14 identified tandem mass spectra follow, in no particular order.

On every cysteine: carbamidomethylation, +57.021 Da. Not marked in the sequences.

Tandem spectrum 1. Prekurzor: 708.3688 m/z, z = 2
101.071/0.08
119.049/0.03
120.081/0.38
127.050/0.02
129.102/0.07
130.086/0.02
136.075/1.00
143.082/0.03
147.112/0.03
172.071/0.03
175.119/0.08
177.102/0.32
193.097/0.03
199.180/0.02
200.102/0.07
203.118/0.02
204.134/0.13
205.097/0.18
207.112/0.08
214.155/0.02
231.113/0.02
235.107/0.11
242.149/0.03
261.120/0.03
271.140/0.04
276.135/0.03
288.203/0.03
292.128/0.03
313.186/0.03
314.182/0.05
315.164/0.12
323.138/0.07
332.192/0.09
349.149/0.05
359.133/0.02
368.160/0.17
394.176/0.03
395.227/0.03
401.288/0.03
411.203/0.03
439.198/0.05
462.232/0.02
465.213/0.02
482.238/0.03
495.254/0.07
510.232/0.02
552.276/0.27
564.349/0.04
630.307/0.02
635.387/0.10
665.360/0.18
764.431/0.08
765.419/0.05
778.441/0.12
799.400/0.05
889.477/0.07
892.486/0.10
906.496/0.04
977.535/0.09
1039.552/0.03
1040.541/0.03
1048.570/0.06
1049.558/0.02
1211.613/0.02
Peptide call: GFYAAQLLGYQGK
Chance of being right: 0.99
Mass error: -1.0 ppm | Share of listed intensity explained: 80% | Cleavages seen: 11 of 12 | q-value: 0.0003 | Observed mass: 1414.723 Da
Ion assignments:
immonium Y 136.075
immonium F 120.081
a2 177.102
y5 552.276
y6 665.360
b2 205.097
b3 368.160
y2 204.134
y7 778.441
y3-NH3 315.164
internal YA 235.107
y3 332.192
y9 977.535
immonium Q 101.071
internal YA-CO 207.112
y8-NH3 889.477
internal AQ 200.102
y1-H2O 129.102
y4 495.254
y10 1048.570
b4 439.198
y3-H2O 314.182
internal GYQ 349.149
internal AAQ 271.140
y8 906.496
internal YQ 292.128
y1 147.112
internal QL 242.149
internal AQL 313.186
a5 482.238
a4 411.203
internal AA 143.082
internal LGYQ 462.232
internal QL-CO 214.155
b5 510.232
y1-NH3 130.086

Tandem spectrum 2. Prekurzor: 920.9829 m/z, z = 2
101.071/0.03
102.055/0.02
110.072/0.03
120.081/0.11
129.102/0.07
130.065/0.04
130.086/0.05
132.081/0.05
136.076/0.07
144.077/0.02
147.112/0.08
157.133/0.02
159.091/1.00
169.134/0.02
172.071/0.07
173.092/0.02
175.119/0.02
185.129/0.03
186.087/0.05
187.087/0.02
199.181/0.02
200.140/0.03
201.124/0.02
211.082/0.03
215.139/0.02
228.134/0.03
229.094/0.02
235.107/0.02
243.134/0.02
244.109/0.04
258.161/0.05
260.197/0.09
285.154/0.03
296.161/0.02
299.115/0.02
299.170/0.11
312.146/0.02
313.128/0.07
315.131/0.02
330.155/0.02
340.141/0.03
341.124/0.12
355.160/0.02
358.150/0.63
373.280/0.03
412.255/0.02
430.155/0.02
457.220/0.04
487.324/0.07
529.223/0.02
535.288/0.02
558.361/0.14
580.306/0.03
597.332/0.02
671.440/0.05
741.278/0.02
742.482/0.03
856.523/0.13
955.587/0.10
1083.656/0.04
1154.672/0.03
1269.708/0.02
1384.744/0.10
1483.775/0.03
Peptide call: NGWVDDAQVNAIANILK
Chance of being right: 0.99
Mass error: +1.8 ppm | Share of listed intensity explained: 80% | Cleavages seen: 15 of 16 | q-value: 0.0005 | Observed mass: 1839.951 Da
Ion assignments:
immonium W 159.091
b3 358.150
y5 558.361
y8 856.523
b3-NH3 341.124
internal AQV 299.170
y9 955.587
y13 1384.744
y2 260.197
y1 147.112
b2 172.071
y4 487.324
y1-H2O 129.102
y1-NH3 130.086
internal NA 186.087
y6 671.440
b4 457.220
internal GW 244.109
y10 1083.656
y7 742.482
y11 1154.672
b3-H2O 340.141
internal VNA 285.154
immonium Q 101.071
y3 373.280
internal AI 185.129
internal QV-CO 200.140
internal QV 228.134
a3 330.155
y12 1269.708
internal DDAQ 430.155
internal IANI 412.255
a2 144.077
internal AI-CO 157.133
internal DAQ 315.131
b7-NH3 741.278

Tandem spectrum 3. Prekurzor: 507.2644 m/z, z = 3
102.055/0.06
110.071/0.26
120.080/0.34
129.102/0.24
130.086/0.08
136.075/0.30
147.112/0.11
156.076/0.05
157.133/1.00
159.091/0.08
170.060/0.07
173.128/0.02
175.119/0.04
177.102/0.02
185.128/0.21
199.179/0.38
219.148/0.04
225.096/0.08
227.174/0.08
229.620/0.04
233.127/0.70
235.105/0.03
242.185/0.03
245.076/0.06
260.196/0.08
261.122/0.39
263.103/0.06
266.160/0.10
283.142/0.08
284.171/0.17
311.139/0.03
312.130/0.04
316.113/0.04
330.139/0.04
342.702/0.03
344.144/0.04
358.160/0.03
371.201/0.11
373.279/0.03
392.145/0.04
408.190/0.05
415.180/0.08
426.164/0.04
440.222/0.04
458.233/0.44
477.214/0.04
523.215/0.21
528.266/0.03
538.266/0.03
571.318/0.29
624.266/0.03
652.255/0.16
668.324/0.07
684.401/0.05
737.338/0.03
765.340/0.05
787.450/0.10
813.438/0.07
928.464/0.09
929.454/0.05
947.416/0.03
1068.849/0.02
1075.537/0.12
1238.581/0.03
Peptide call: ALPYFDELLSSHK
Chance of being right: 0.99
Mass error: -0.3 ppm | Share of listed intensity explained: 88% | Cleavages seen: 11 of 12 | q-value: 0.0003 | Observed mass: 1518.771 Da
Ion assignments:
a2 157.133
internal PY-CO 233.127
y4 458.233
internal PY 261.122
internal LL-CO 199.179
immonium F 120.080
immonium Y 136.075
y5 571.318
immonium H 110.071
y1-H2O 129.102
b2 185.128
internal PYFD 523.215
y2 284.171
internal PYFDE 652.255
y9 1075.537
y1 147.112
y3 371.201
y2-H2O 266.160
y8 928.464
internal SH 225.096
internal YF-CO 283.142
y1-NH3 130.086
internal LL 227.174
y7 813.438
y11++ 668.324
immonium E 102.055
internal FD 263.103
internal DE 245.076
y6 684.401
internal PYFDEL 765.340
internal PYF 408.190
y4-H2O 440.222
internal SSH 312.130
internal FDE 392.145
y4++ 229.620
internal YFD 426.164
y10 1238.581
internal YF 311.139
internal FD-CO 235.105
internal DEL 358.160
y6++ 342.702
y9++ 538.266
y3-H2O++ 177.102

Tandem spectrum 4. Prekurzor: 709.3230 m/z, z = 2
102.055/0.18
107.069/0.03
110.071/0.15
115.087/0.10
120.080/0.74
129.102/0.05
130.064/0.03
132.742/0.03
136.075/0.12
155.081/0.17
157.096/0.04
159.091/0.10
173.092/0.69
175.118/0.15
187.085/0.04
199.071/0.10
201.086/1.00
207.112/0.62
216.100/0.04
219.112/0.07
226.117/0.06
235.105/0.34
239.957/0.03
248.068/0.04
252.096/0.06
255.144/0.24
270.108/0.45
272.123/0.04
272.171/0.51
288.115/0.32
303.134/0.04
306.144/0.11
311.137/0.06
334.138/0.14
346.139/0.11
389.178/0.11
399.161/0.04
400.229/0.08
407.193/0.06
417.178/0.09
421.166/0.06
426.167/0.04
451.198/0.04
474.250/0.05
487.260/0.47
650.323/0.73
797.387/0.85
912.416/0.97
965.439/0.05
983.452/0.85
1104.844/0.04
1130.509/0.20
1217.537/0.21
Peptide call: AESFADFYSQPR
Chance of being right: 0.99
Mass error: +0.3 ppm | Share of listed intensity explained: 87% | Cleavages seen: 10 of 11 | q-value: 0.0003 | Observed mass: 1416.631 Da
Ion assignments:
b2 201.086
y7 912.416
y8 983.452
y6 797.387
immonium F 120.080
y5 650.323
a2 173.092
internal SF-CO 207.112
y2 272.171
y4 487.260
b3-H2O 270.108
internal SF 235.105
b3 288.115
y2-NH3 255.144
y10 1217.537
y9 1130.509
immonium E 102.055
y1 175.118
internal FAD 334.138
immonium Y 136.075
internal SFA 306.144
b4-H2O 417.178
y3 400.229
internal FA 219.112
internal QP 226.117
internal FY 311.137
y8-H2O 965.439
internal DFY 426.167

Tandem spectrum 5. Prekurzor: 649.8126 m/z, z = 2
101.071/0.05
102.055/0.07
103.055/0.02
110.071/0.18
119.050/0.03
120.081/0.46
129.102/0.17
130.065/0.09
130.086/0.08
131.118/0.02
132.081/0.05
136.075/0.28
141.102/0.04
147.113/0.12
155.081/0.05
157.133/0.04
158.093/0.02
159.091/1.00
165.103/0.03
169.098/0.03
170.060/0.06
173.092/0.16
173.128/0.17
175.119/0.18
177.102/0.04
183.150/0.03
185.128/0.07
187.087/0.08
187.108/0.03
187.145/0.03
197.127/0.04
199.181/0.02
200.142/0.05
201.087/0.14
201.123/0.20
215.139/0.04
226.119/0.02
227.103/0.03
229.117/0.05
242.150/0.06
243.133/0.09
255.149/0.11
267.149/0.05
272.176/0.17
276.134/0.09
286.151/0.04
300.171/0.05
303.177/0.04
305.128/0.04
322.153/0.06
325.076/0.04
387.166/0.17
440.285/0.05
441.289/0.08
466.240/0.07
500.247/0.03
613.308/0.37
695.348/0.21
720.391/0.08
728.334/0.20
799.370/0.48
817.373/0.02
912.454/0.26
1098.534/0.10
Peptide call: AEWLADFYQR
Chance of being right: 0.99
Mass error: +1.2 ppm | Share of listed intensity explained: 62% | Cleavages seen: 8 of 9 | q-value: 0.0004 | Observed mass: 1297.611 Da
Ion assignments:
immonium W 159.091
y6 799.370
immonium F 120.081
y4 613.308
immonium Y 136.075
y7 912.454
y5 728.334
y1 175.119
internal WL-CO 272.176
b3 387.166
a2 173.092
b2 201.087
y8 1098.534
immonium E 102.055
y3 466.240
internal LA 185.128
internal WL 300.171
immonium Q 101.071
internal LA-CO 157.133
y2-NH3 286.151
y2 303.177
b4 500.247
y1-NH3 158.093

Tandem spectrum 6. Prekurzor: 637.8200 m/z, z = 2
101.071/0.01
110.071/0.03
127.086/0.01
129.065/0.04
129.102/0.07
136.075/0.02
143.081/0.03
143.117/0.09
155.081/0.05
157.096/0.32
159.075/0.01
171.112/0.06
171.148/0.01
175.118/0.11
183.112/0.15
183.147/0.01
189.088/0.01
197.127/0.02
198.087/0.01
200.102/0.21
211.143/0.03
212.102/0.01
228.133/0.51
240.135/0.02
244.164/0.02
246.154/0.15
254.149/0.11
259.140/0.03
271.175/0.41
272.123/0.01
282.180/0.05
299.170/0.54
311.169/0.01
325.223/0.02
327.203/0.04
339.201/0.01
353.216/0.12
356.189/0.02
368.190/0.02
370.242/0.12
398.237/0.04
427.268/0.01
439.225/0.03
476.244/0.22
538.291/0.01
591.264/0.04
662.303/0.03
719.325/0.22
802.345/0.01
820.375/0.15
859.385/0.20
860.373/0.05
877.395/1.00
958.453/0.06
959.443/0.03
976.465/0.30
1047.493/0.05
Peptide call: VGAAVGTGADTEAR
Chance of being right: 0.99
Mass error: -0.6 ppm | Share of listed intensity explained: 85% | Cleavages seen: 11 of 13 | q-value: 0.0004 | Observed mass: 1273.625 Da
Ion assignments:
y9 877.395
b4 299.170
b3 228.133
a4 271.175
b2 157.096
y10 976.465
y7 719.325
y4 476.244
internal GAA 200.102
y9-H2O 859.385
y8 820.375
y2 246.154
a5 370.242
y1 175.118
internal AV-CO 143.117
a2 129.102
y10-H2O 958.453
internal AV 171.112
y11 1047.493
y9-NH3 860.373
b5 398.237
internal GA 129.065
y5 591.264
internal AA 143.081
y6 662.303
y10-NH3 959.443
b7-H2O 538.291
internal GT 159.075
internal GA-CO 101.071

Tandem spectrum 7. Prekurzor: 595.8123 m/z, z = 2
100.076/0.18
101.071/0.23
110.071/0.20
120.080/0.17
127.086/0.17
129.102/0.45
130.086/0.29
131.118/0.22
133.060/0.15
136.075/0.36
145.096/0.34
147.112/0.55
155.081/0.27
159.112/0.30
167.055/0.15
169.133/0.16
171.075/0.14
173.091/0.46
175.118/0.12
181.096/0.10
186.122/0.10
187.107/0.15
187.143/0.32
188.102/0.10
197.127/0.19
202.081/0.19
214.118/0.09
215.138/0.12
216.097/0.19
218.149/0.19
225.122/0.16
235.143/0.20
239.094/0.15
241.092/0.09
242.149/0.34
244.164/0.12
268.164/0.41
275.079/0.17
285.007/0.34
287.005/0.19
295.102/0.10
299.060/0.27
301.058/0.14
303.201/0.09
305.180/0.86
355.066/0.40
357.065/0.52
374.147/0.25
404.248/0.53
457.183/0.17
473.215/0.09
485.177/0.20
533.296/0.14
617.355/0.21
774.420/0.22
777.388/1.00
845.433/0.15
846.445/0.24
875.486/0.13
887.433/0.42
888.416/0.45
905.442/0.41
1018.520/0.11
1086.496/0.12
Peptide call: ATLQCNVVSAK
Chance of being right: 0.99
Mass error: -2.1 ppm | Share of listed intensity explained: 58% | Cleavages seen: 8 of 10 | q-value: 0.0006 | Observed mass: 1189.610 Da
Ion assignments:
y7 777.388
y3 305.180
y1 147.112
y4 404.248
b2 173.091
y8-NH3 888.416
y1-H2O 129.102
y8-H2O 887.433
b3-H2O 268.164
y8 905.442
a2 145.096
internal LQ 242.149
internal TL-CO 187.143
internal VS-CO 159.112
y1-NH3 130.086
b2-H2O 155.081
internal CNV 374.147
immonium Q 101.071
y6 617.355
y2 218.149
internal TL-H2O 197.127
internal CN 275.079
internal VS 187.107
internal TL 215.138
y9 1018.520
internal NV-CO 186.122
internal NV 214.118
internal CNVV 473.215

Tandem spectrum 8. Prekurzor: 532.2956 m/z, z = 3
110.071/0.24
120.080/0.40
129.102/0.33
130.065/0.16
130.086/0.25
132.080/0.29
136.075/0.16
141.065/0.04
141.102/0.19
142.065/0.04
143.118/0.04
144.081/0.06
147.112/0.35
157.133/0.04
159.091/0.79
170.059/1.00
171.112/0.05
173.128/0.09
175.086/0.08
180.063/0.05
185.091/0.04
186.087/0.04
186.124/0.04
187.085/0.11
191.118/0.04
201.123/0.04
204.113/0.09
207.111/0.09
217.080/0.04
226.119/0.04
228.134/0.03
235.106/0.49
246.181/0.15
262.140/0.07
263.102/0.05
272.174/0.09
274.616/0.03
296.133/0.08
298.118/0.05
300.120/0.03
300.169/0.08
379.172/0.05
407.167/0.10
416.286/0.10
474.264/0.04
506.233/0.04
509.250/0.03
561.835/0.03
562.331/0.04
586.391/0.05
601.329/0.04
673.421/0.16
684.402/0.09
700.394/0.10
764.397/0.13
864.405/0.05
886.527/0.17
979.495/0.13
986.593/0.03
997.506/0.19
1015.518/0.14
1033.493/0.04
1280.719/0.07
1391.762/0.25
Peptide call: WQGTHVNVSGIGIVK
Chance of being right: 0.99
Mass error: +1.4 ppm | Share of listed intensity explained: 37% | Cleavages seen: 8 of 14 | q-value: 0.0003 | Observed mass: 1593.865 Da
Ion assignments:
immonium W 159.091
y1 147.112
y1-H2O 129.102
y14-NH3 1391.762
y1-NH3 130.086
immonium H 110.071
y9 886.527
y7 673.421
y2 246.181
y4 416.286
internal GTH 296.133
y13 1280.719
y6 586.391
b2-NH3 298.118
internal GIG 228.134
y11++ 561.835

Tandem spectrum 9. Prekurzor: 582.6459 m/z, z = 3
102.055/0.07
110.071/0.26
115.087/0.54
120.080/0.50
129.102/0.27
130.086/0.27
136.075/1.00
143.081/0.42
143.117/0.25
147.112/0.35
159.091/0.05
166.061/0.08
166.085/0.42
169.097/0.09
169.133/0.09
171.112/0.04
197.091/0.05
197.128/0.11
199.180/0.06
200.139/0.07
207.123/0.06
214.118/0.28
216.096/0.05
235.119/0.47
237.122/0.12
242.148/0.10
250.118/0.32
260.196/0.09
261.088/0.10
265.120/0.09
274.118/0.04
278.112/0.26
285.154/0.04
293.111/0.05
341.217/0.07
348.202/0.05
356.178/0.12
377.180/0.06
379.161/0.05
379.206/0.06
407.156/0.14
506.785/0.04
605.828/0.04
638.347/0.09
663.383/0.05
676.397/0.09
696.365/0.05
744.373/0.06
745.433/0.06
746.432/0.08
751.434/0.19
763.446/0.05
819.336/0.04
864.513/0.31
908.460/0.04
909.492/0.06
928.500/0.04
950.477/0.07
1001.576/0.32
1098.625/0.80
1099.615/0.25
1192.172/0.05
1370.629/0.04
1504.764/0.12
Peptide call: AAVNYEPHLLTNYLK
Chance of being right: 0.99
Mass error: +0.6 ppm | Share of listed intensity explained: 70% | Cleavages seen: 9 of 14 | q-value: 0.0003 | Observed mass: 1744.916 Da
Ion assignments:
immonium Y 136.075
y9 1098.625
a2 115.087
internal PH 235.119
b2 143.081
y1 147.112
y8 1001.576
internal NY-CO 250.118
y7 864.513
internal VN 214.118
y1-H2O 129.102
y1-NH3 130.086
immonium H 110.071
internal NY 278.112
internal AV-CO 143.117
y6 751.434
internal NYE 407.156
y12 1504.764
b3 242.148
y2 260.196
y5 638.347
immonium E 102.055
internal PH-CO 207.123
y12-NH3++ 744.373
internal VNY 377.180
internal PHL 348.202
internal YE 293.111
internal TN 216.096
internal TNY 379.161
internal AV 171.112
internal AVN 285.154
y10-NH3++ 605.828

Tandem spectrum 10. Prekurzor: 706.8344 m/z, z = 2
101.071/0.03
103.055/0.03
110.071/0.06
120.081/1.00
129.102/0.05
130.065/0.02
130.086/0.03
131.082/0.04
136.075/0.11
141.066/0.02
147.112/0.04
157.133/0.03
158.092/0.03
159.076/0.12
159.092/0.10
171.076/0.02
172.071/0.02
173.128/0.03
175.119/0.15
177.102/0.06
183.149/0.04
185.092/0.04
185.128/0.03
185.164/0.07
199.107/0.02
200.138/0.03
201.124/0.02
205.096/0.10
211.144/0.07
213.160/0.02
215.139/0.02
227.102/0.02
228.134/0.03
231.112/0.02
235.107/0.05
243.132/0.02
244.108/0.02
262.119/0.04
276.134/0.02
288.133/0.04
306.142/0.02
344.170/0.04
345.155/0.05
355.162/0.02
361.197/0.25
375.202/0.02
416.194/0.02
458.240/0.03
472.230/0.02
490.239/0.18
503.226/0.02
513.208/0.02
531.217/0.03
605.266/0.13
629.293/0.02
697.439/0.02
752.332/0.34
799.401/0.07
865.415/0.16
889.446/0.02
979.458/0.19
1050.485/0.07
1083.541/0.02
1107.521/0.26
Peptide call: TGFGANLFDEWR
Chance of being right: 0.99
Mass error: +1.5 ppm | Share of listed intensity explained: 75% | Cleavages seen: 10 of 11 | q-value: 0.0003 | Observed mass: 1411.654 Da
Ion assignments:
immonium F 120.081
y5 752.332
y9 1107.521
y2 361.197
y7 979.458
y3 490.239
y6 865.415
y1 175.119
y4 605.266
b2 159.076
internal GF 205.096
immonium W 159.092
y8 1050.485
internal GF-CO 177.102
b4-H2O 345.155
internal GFG 262.119
b3-H2O 288.133
y2-NH3 344.170
a2 131.082
y1-NH3 158.092
b6-NH3 531.217
internal NL 228.134
internal NL-CO 200.138
internal FGA 276.134
internal NLF 375.202
b2-H2O 141.066
b3 306.142
y3-H2O 472.230
b5-H2O 416.194

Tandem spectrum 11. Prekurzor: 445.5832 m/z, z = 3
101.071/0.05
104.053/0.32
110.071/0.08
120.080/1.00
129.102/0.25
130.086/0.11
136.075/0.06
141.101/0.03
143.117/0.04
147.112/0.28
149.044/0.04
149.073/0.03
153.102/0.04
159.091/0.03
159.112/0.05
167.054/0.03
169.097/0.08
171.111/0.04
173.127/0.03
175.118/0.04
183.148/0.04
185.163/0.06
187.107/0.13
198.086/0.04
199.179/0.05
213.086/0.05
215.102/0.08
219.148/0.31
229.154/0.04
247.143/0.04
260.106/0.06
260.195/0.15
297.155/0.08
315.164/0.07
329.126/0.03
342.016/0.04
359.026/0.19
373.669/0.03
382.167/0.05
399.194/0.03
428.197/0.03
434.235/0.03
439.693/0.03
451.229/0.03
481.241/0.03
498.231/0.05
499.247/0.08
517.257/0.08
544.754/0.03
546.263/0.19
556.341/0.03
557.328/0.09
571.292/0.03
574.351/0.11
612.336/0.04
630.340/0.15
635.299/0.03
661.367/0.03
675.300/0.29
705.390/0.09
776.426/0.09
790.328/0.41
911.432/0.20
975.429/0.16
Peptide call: KTEASLMQSVLK
Chance of being right: 0.90
Mass error: +0.2 ppm | Share of listed intensity explained: 30% | Cleavages seen: 5 of 11 | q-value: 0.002 | Observed mass: 1333.728 Da
Ion assignments:
immonium M 104.053
y1 147.112
y1-H2O 129.102
b6 630.340
y2 260.195
y1-NH3 130.086
y5 574.351
y6 705.390
y5-NH3 557.328
b5-H2O 499.247
internal QSV-H2O 297.155
b5 517.257
internal QSV 315.164
immonium Q 101.071
b6-H2O 612.336
y5-H2O 556.341

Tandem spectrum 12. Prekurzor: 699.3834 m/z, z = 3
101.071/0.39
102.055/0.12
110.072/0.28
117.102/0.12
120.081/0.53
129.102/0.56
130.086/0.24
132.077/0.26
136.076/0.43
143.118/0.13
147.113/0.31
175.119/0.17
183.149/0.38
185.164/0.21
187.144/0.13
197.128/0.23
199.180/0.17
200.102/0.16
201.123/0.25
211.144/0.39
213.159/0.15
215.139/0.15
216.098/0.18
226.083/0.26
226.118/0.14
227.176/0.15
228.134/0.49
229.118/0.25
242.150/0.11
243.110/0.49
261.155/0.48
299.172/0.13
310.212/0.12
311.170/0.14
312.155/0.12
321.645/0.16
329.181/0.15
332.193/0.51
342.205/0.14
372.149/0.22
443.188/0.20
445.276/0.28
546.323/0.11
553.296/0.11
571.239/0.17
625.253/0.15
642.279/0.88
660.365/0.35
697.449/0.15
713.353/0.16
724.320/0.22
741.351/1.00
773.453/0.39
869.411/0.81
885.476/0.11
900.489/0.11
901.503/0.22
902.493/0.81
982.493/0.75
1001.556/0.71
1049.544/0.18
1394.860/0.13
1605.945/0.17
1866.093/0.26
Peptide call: NQEAQAVQLLVELNTLANK
Chance of being right: 0.99
Mass error: +0.5 ppm | Share of listed intensity explained: 73% | Cleavages seen: 16 of 18 | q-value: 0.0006 | Observed mass: 2095.128 Da
Ion assignments:
b7 741.351
b6 642.279
b8 869.411
y8 902.493
b9 982.493
y9 1001.556
y1-H2O 129.102
y3 332.193
internal VQ 228.134
b2 243.110
y2 261.155
y7 773.453
immonium Q 101.071
y6 660.365
y1 147.113
y4 445.276
b2-NH3 226.083
internal VE-CO 201.123
internal VE 229.118
y1-NH3 130.086
internal TL-H2O 197.128
b7-NH3 724.320
b3 372.149
internal LV-CO 185.164
b4 443.188
internal NT 216.098
internal LL-CO 199.180
a7 713.353
internal AQ 200.102
internal TL 215.139
b6-NH3 625.253
internal LL 227.176
internal LNT 329.181
internal LV 213.159
internal LNT-H2O 311.170
internal QAV 299.172
internal TL-CO 187.144
immonium E 102.055
internal QL 242.150
y5 546.323

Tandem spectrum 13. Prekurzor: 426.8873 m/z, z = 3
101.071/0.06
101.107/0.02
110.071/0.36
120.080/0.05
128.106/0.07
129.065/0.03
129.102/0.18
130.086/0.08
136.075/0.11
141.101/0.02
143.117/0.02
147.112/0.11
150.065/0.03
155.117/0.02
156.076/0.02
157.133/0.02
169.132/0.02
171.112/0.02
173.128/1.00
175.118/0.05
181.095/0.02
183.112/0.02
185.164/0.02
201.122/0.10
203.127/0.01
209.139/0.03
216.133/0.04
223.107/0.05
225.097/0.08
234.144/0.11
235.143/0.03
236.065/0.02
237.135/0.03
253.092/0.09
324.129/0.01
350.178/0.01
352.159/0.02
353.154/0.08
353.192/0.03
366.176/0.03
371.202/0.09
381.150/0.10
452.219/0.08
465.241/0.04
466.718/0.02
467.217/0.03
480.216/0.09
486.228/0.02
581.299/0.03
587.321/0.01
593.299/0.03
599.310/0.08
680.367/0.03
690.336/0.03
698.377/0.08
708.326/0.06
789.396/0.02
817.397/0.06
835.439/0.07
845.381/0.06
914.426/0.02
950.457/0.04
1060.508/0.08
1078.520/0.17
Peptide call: SLGADHVIDHSK
Chance of being right: 0.99
Mass error: +2.9 ppm | Share of listed intensity explained: 74% | Cleavages seen: 9 of 11 | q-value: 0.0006 | Observed mass: 1277.640 Da
Ion assignments:
a2 173.128
immonium H 110.071
y1-H2O 129.102
y10 1078.520
y2 234.144
y1 147.112
internal GADH 381.150
b2 201.122
y3 371.202
internal DH 253.092
internal HS 225.097
y10-H2O 1060.508
y5 599.310
y1-NH3 130.086
y6 698.377
y7 835.439
internal GA-CO 101.071
y2-H2O 216.133
y8 950.457
internal DHVI 465.241
internal HV 237.135
y6-H2O 680.367
internal HV-CO 209.139
internal GA 129.065
y3-H2O 353.192
internal IDH 366.176
y5-H2O 581.299
b2-H2O 183.112
y4 486.228
internal DHV 352.159
internal LG-CO 143.117
internal LG 171.112
immonium K 101.107
internal ADH 324.129

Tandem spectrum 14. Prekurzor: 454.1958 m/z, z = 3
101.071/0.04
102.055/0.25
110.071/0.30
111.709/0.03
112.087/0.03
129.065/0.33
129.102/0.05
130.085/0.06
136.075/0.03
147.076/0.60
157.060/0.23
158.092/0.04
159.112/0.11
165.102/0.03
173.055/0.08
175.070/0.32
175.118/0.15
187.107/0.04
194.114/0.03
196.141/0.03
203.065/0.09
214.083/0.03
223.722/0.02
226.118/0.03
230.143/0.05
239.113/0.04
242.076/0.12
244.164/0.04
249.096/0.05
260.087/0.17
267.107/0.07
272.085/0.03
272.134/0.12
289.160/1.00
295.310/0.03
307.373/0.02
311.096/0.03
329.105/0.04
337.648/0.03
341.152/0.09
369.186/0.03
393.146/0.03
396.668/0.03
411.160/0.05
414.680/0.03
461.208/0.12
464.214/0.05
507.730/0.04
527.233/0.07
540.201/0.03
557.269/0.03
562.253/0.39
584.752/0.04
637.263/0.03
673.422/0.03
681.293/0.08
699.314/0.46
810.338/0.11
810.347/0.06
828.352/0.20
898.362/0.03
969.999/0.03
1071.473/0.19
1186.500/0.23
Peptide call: SSDGSVEHTGDNR
Chance of being right: 0.99
Mass error: +0.3 ppm | Share of listed intensity explained: 83% | Cleavages seen: 11 of 12 | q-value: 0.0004 | Observed mass: 1359.566 Da
Ion assignments:
y2 289.160
a2 147.076
y6 699.314
y5 562.253
b2 175.070
immonium H 110.071
immonium E 102.055
y11 1186.500
b2-H2O 157.060
y7 828.352
y10 1071.473
internal SDG 260.087
y1 175.118
y4 461.208
y2-NH3 272.134
internal SDG-H2O 242.076
internal SV-CO 159.112
y6-H2O++ 341.152
internal SD 203.065
y6-H2O 681.293
internal DG 173.055
y10-H2O++ 527.233
internal EH 267.107
y7-H2O 810.347
y8++ 464.214
internal EH-H2O 249.096
internal HTGD 411.160
y9++ 507.730
y11-H2O++ 584.752
internal SV 187.107
y1-NH3 158.092
b4-H2O 329.105
internal HT 239.113
y7++ 414.680
b3-H2O 272.085
y12++ 637.263
immonium R-NH3 112.087

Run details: Digestion protease: trypsin. Analysis was carried out on Q Exactive. These are deconvoluted peaks, so an ion of higher charge, the precursor included, can appear at its 1+ m/z.